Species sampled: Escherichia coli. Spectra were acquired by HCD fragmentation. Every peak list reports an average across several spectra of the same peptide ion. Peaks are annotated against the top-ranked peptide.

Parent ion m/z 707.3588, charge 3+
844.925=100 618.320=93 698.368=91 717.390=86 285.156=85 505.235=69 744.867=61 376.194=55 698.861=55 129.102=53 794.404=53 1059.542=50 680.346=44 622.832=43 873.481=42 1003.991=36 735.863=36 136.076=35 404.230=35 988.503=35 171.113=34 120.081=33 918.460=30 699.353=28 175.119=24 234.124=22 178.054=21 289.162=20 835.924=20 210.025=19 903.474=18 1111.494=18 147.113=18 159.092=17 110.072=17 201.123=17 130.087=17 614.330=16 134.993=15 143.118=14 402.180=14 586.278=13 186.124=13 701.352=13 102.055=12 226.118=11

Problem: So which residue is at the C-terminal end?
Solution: Arginine, written R.

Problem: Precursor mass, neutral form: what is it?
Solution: With 1.00728 as the proton mass, (m/z − 1.00728) × 3 = 2119.055 Da.

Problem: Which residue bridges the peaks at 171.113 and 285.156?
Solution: A gap of 114.043 fits asparagine (N), residue mass 114.043.

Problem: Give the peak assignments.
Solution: y1+ at 175.12, y3+ at 289.16, y4+ at 376.19, y5+ at 505.24, y6+ at 618.32, y7+ at 717.39, y9+ at 873.48, y10+ at 988.50, y11+ at 1059.54, y13++ at 622.83, y14++ at 680.35, y15++ at 744.87, y16++ at 794.40, y17++ at 844.93, y18++ at 918.46, y20++ at 1003.99, b2+ at 171.11, b3+ at 285.16, y15-H2O++ at 735.86, y17-H2O++ at 835.92, b6-H2O+ at 614.33, a2+ at 143.12, precursor-H2O+++ at 701.35, internal GK at 186.12, internal TV at 201.12, imm E at 102.06, imm F at 120.08

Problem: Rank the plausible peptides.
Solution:
  LGNFTVEN(deam)GKADGVVLESGGR (prob. 0.99)

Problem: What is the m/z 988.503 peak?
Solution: m/z 988.503 is assigned as y10+, that is, the last 10 residues (DGVVLESGGR), charge 1+.

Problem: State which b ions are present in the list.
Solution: b2 and b3.